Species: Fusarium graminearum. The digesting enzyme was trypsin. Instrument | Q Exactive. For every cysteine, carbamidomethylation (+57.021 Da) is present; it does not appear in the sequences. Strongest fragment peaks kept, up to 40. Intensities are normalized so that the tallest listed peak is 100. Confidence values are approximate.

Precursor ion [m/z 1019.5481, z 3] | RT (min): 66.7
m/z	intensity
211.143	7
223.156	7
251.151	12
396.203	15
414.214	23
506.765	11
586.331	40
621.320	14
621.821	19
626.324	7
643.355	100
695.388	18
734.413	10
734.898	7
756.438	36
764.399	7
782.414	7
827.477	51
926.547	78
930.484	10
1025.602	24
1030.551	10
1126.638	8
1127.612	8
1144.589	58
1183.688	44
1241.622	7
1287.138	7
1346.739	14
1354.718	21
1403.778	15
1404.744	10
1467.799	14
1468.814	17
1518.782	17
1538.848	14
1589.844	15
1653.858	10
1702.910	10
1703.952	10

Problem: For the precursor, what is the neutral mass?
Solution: The value is 3055.622 Da, the product of (m/z − 1.00728) and 3.

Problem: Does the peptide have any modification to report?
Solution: Negative.

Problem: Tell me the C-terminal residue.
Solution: That is arginine (R).

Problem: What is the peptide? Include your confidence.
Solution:
- HLYPAISFTNPILADGYGTVVALGPNVTR (confidence 99%)

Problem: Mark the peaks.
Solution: 586.331 (y(5)), 643.355 (y(6)), 756.438 (y(7)), 827.477 (y(8)), 926.547 (y(9)), 1025.602 (y(10)), 1126.638 (y(11)), 1183.688 (y(12)), 1346.739 (y(13)), 1403.778 (y(14)), 1518.782 (y(15)), 1589.844 (y(16)), 1702.910 (y(17)), 251.151 (b(2)), 414.214 (b(3)), 695.388 (b(6)), 782.414 (b(7)), 1030.551 (b(9)), 1144.589 (b(10)), 1241.622 (b(11)), 621.320 (b(11)^2), 1354.718 (b(12)), 1467.799 (b(13)), 734.413 (b(13)^2), 1538.848 (b(14)), 1653.858 (b(15)), 626.324 (y(6)-17), 396.203 (b(3)-18), 764.399 (b(7)-18), 506.765 (b(9)-18^2), 223.156 (a(2)), 211.143 (internal PI), 621.821 (b(11)^2+i), 1468.814 (b(13)+i)

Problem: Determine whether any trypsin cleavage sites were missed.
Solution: Missed cleavages: none.

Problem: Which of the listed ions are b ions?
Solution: b2, b3, b6, b7, b9, b10, b11, b12, b13, b14 and b15.

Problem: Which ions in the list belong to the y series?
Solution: y5, y6, y7, y8, y9, y10, y11, y12, y13, y14, y15, y16 and y17.

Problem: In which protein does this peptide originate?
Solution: Enoyl reductase (ER) domain-containing protein (FUG_LOCUS356187, A0A4E9EBV7, Gibberella zeae), residues 56 to 84 (shared; other genes: 1).